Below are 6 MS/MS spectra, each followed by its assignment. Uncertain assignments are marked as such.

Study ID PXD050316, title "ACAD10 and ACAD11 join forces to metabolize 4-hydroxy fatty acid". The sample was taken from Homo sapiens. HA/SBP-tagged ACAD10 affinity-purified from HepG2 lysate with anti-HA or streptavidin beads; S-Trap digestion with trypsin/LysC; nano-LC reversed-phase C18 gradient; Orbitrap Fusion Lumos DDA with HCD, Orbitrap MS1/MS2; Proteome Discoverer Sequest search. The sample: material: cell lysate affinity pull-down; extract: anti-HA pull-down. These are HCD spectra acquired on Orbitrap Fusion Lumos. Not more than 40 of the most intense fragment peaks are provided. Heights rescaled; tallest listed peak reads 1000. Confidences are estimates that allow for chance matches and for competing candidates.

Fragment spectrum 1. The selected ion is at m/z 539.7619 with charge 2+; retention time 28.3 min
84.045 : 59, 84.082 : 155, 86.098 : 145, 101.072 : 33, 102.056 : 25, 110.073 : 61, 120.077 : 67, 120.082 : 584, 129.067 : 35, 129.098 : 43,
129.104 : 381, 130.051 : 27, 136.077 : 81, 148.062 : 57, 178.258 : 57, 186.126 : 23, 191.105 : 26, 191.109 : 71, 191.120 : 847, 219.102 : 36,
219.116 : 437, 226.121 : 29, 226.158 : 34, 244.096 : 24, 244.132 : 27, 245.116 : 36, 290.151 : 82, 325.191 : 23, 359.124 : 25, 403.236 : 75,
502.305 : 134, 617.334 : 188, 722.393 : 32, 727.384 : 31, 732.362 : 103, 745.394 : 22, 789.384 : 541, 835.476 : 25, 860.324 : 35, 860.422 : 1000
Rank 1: AFAGDDVIRD
Posterior probability: 0.99
Next best: n/a
What each peak is:
84.045 : 59 (none), 84.082 : 155 (none), 86.098 : 145 (imm. L/I), 101.072 : 33 (int AG-CO), 102.056 : 25 (none), 110.073 : 61 (none), 120.077 : 67 (none), 120.082 : 584 (imm. F), 129.067 : 35 (int AG), 129.098 : 43 (none),
129.104 : 381 (none), 130.051 : 27 (none), 136.077 : 81 (none), 148.062 : 57 (none), 178.258 : 57 (none), 186.126 : 23 (none), 191.105 : 26 (none), 191.109 : 71 (none), 191.120 : 847 (a2), 219.102 : 36 (none),
219.116 : 437 (b2), 226.121 : 29 (none), 226.158 : 34 (none), 244.096 : 24 (int AGD), 244.132 : 27 (none), 245.116 : 36 (none), 290.151 : 82 (b3), 325.191 : 23 (none), 359.124 : 25 (int AGDD), 403.236 : 75 (y3),
502.305 : 134 (y4), 617.334 : 188 (y5), 722.393 : 32 (none), 727.384 : 31 (none), 732.362 : 103 (y6), 745.394 : 22 (none), 789.384 : 541 (b8), 835.476 : 25 (none), 860.324 : 35 (none), 860.422 : 1000 (y8)

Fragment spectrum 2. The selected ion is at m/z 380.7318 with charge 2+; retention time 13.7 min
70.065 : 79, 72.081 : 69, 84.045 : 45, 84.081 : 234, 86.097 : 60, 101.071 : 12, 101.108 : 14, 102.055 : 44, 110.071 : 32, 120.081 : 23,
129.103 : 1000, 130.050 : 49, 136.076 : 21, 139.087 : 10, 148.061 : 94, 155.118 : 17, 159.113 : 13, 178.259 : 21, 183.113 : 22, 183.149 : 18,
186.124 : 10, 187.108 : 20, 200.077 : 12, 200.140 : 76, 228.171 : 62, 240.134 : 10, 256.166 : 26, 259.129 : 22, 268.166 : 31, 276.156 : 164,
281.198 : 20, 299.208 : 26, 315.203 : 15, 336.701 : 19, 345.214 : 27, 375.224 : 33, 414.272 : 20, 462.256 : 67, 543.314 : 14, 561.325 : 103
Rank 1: AKVSVKE
Posterior probability: 0.99
Next best: n/a
What each peak is:
70.065 : 79 (none), 72.081 : 69 (imm. V), 84.045 : 45 (imm. E-H2O), 84.081 : 234 (imm. K-NH3), 86.097 : 60 (none), 101.071 : 12 (none), 101.108 : 14 (imm. K), 102.055 : 44 (imm. E), 110.071 : 32 (none), 120.081 : 23 (none),
129.103 : 1000 (none), 130.050 : 49 (y1-H2O), 136.076 : 21 (none), 139.087 : 10 (none), 148.061 : 94 (y1), 155.118 : 17 (none), 159.113 : 13 (none), 178.259 : 21 (none), 183.113 : 22 (b2-NH3), 183.149 : 18 (none),
186.124 : 10 (none), 187.108 : 20 (none), 200.077 : 12 (none), 200.140 : 76 (b2), 228.171 : 62 (none), 240.134 : 10 (none), 256.166 : 26 (none), 259.129 : 22 (y2-NH3), 268.166 : 31 (none), 276.156 : 164 (y2),
281.198 : 20 (b3-H2O), 299.208 : 26 (b3), 315.203 : 15 (int KVS), 336.701 : 19 (y6-NH3^2), 345.214 : 27 (y6^2), 375.224 : 33 (y3), 414.272 : 20 (int KVSV), 462.256 : 67 (y4), 543.314 : 14 (y5-H2O), 561.325 : 103 (y5)

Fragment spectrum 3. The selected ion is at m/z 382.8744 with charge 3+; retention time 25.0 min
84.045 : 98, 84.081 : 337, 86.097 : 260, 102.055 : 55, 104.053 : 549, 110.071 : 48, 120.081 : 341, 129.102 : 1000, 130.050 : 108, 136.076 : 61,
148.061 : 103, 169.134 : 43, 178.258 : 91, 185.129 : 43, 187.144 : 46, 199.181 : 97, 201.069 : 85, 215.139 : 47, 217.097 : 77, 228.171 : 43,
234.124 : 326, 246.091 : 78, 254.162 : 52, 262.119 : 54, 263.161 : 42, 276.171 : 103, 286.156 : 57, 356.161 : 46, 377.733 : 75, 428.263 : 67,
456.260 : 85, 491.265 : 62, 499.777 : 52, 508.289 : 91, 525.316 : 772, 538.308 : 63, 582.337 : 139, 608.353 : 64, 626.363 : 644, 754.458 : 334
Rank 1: MNFKTPRGPV
Posterior probability: 0.99
Next best: n/a
What each peak is:
84.045 : 98 (none), 84.081 : 337 (imm. K-NH3), 86.097 : 260 (none), 102.055 : 55 (none), 104.053 : 549 (imm. M), 110.071 : 48 (none), 120.081 : 341 (imm. F), 129.102 : 1000 (none), 130.050 : 108 (none), 136.076 : 61 (none),
148.061 : 103 (none), 169.134 : 43 (none), 178.258 : 91 (none), 185.129 : 43 (none), 187.144 : 46 (none), 199.181 : 97 (none), 201.069 : 85 (none), 215.139 : 47 (y2), 217.097 : 77 (none), 228.171 : 43 (none),
234.124 : 326 (int NF-CO), 246.091 : 78 (b2), 254.162 : 52 (int PR), 262.119 : 54 (int NF), 263.161 : 42 (y5^2), 276.171 : 103 (int FK), 286.156 : 57 (none), 356.161 : 46 (none), 377.733 : 75 (y7^2), 428.263 : 67 (y4),
456.260 : 85 (none), 491.265 : 62 (int NFKT), 499.777 : 52 (y9-NH3^2), 508.289 : 91 (y9^2), 525.316 : 772 (y5), 538.308 : 63 (none), 582.337 : 139 (none), 608.353 : 64 (y6-H2O), 626.363 : 644 (y6), 754.458 : 334 (y7)

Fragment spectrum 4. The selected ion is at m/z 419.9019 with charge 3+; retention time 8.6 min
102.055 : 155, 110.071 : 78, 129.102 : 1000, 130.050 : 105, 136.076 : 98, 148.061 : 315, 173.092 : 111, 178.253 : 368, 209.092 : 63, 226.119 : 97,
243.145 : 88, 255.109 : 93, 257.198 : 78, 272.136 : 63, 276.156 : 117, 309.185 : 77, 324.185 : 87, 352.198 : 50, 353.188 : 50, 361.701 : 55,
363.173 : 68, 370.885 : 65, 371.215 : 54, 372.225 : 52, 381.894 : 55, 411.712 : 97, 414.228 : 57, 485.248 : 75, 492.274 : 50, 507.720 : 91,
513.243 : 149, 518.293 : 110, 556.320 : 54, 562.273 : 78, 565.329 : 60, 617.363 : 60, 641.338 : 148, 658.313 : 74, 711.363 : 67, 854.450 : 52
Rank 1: DRPGSKVNKKE
Posterior probability: 0.99
Next best: n/a
What each peak is:
102.055 : 155 (imm. E), 110.071 : 78 (none), 129.102 : 1000 (none), 130.050 : 105 (y1-H2O), 136.076 : 98 (none), 148.061 : 315 (y1), 173.092 : 111 (none), 178.253 : 368 (none), 209.092 : 63 (none), 226.119 : 97 (none),
243.145 : 88 (none), 255.109 : 93 (b2-NH3), 257.198 : 78 (none), 272.136 : 63 (b2), 276.156 : 117 (y2), 309.185 : 77 (y5^2), 324.185 : 87 (none), 352.198 : 50 (none), 353.188 : 50 (none), 361.701 : 55 (b7-H2O^2),
363.173 : 68 (none), 370.885 : 65 (none), 371.215 : 54 (none), 372.225 : 52 (int GSKV), 381.894 : 55 (none), 411.712 : 97 (none), 414.228 : 57 (precursor-NH3^3), 485.248 : 75 (a5), 492.274 : 50 (none), 507.720 : 91 (none),
513.243 : 149 (b5), 518.293 : 110 (y4), 556.320 : 54 (none), 562.273 : 78 (none), 565.329 : 60 (none), 617.363 : 60 (y5), 641.338 : 148 (b6), 658.313 : 74 (none), 711.363 : 67 (none), 854.450 : 52 (b8)

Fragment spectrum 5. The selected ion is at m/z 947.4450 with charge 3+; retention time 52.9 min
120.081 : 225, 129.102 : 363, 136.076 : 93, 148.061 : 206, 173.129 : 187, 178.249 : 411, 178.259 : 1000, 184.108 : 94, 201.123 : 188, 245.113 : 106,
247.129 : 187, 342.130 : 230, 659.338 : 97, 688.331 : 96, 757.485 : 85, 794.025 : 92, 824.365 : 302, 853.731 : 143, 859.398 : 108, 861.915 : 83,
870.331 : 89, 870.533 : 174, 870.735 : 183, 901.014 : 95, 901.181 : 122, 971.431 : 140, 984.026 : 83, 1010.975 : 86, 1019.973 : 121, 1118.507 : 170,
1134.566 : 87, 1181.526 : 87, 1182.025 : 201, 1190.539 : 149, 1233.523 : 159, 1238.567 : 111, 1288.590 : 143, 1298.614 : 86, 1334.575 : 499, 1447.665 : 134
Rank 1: QMAKDKVSLTC(cam)MITDFFPEDITVE plus a sodium ion in place of a proton (+21.982 Da), site not determined
Posterior probability: 0.40
Next best: anything else - 0.60
What each peak is:
120.081 : 225 (imm. F), 129.102 : 363 (none), 136.076 : 93 (none), 148.061 : 206 (y1), 173.129 : 187 (int SL-CO), 178.249 : 411 (none), 178.259 : 1000 (none), 184.108 : 94 (none), 201.123 : 188 (int SL), 245.113 : 106 (none),
247.129 : 187 (y2), 342.130 : 230 (none), 659.338 : 97 (none), 688.331 : 96 (b12-H2O^2), 757.485 : 85 (none), 794.025 : 92 (none), 824.365 : 302 (y7), 853.731 : 143 (none), 859.398 : 108 (none), 861.915 : 83 (b15^2),
870.331 : 89 (none), 870.533 : 174 (none), 870.735 : 183 (none), 901.014 : 95 (none), 901.181 : 122 (none), 971.431 : 140 (y8), 984.026 : 83 (none), 1010.975 : 86 (none), 1019.973 : 121 (none), 1118.507 : 170 (y9),
1134.566 : 87 (none), 1181.526 : 87 (b20-H2O^2), 1182.025 : 201 (b20-NH3^2), 1190.539 : 149 (b20^2), 1233.523 : 159 (y10), 1238.567 : 111 (b21-NH3^2), 1288.590 : 143 (b22-H2O^2), 1298.614 : 86 (none), 1334.575 : 499 (y11), 1447.665 : 134 (y12)

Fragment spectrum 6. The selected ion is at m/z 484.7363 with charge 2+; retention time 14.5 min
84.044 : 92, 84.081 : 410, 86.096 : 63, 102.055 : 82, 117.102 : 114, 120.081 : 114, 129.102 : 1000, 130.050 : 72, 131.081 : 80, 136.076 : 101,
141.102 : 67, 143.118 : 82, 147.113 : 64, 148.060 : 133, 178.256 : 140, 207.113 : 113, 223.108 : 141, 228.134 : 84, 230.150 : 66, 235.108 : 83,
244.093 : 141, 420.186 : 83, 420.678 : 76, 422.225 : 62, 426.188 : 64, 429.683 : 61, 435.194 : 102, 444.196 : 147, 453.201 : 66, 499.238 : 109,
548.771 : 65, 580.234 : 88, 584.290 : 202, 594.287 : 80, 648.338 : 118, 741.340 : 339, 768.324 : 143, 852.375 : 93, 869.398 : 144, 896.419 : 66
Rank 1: VQTNDLKE with a sodium ion in place of a proton (+21.982 Da) (unlocalised)
Posterior probability: 0.90
Next best: n/a
What each peak is:
84.044 : 92 (imm. E-H2O), 84.081 : 410 (imm. K-NH3), 86.096 : 63 (imm. L/I), 102.055 : 82 (imm. E), 117.102 : 114 (none), 120.081 : 114 (none), 129.102 : 1000 (none), 130.050 : 72 (y1-H2O), 131.081 : 80 (none), 136.076 : 101 (none),
141.102 : 67 (none), 143.118 : 82 (none), 147.113 : 64 (none), 148.060 : 133 (y1), 178.256 : 140 (none), 207.113 : 113 (none), 223.108 : 141 (none), 228.134 : 84 (b2), 230.150 : 66 (none), 235.108 : 83 (none),
244.093 : 141 (none), 420.186 : 83 (none), 420.678 : 76 (none), 422.225 : 62 (none), 426.188 : 64 (none), 429.683 : 61 (none), 435.194 : 102 (none), 444.196 : 147 (none), 453.201 : 66 (none), 499.238 : 109 (none),
548.771 : 65 (none), 580.234 : 88 (b5), 584.290 : 202 (none), 594.287 : 80 (none), 648.338 : 118 (none), 741.340 : 339 (y6), 768.324 : 143 (none), 852.375 : 93 (y7-NH3), 869.398 : 144 (y7), 896.419 : 66 (none)